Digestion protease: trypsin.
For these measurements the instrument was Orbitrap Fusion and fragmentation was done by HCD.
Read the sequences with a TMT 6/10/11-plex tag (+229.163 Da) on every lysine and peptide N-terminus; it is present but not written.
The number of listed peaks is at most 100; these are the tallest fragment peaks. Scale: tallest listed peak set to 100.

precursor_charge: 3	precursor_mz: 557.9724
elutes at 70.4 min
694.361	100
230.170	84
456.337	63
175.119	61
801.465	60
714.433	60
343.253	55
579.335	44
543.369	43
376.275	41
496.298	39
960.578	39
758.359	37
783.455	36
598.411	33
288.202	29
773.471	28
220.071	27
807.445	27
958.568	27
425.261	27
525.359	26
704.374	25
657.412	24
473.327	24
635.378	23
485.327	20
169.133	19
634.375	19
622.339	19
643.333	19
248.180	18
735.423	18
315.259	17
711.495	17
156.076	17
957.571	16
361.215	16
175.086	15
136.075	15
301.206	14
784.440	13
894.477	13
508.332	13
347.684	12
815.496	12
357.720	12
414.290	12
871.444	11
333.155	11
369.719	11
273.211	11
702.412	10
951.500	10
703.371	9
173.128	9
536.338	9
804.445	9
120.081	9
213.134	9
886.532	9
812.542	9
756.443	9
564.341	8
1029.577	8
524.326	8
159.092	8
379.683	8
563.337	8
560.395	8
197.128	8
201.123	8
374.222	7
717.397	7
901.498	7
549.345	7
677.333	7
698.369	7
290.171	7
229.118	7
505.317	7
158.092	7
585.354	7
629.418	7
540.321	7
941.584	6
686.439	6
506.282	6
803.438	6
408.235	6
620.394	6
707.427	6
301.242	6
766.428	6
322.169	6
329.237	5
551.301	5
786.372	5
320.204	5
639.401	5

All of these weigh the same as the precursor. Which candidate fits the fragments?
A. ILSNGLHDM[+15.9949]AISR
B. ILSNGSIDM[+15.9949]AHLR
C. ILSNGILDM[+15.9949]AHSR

Choice B (ILSNGSIDM[+15.9949]AHLR). Matches (b and y ions) = 6 for A, 17 for B and 6 for C.

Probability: 99%
Matched peaks:
694.361: y6-CH4SO
230.170: cleaved tag
456.337: b2
175.119: y1
801.465: b6
714.433: b5
343.253: b1
579.335: y5-CH4SO
543.369: b3
496.298: y4
758.359: y6
783.455: b6-H2O
288.202: y2
773.471: a6
807.445: y7-CH4SO
425.261: y3
525.359: b3-H2O
657.412: b4
643.333: y5
315.259: a1
784.440: b6-NH3
894.477: y8-CH4SO
347.684: y6-CH4SO 2+
871.444: y7
951.500: y9-CH4SO
213.134: y3 2+
1029.577: b8
379.683: y6 2+
290.171: y5-CH4SO 2+
158.092: y1-NH3
629.418: a4
686.439: a5
408.235: y3-NH3
322.169: y5 2+
639.401: b4-H2O